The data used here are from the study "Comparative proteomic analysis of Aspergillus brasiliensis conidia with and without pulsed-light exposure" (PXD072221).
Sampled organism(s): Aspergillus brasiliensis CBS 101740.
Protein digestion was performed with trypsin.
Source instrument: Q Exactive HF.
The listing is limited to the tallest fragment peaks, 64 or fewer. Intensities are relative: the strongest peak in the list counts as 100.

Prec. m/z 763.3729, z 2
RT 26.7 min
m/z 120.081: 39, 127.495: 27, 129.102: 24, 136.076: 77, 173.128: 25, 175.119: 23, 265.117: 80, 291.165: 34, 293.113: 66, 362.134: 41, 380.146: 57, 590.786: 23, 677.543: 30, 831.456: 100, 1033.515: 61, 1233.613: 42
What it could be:
1. YESLSDPSKLDSGK	90%
PTMs: none | Calculated monoisotopic mass: 1524.7308 Da | Error: +0.3 ppm | Intensity explained: 72% | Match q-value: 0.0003 | From protein: Histidine kinase/HSP90-like ATPase domain-containing protein (ASPBRDRAFT_131464, A0A1L9UCE4) | Protein positions: 47-60 | Precursor neutral mass: 1524.731 Da | Residues the ladder does not order: Y1-E2, S5-D6, P7-D11, S12-K14
Assigned peaks:
m/z 120.081: 39 ?, 127.495: 27 ?, 129.102: 24 y1-H2O, 136.076: 77 imm. Y, 173.128: 25 ?, 175.119: 23 ?, 265.117: 80 a2, 291.165: 34 y3, 293.113: 66 b2, 362.134: 41 b3-H2O, 380.146: 57 b3, 590.786: 23 ?, 677.543: 30 ?, 831.456: 100 y8, 1033.515: 61 y10, 1233.613: 42 ?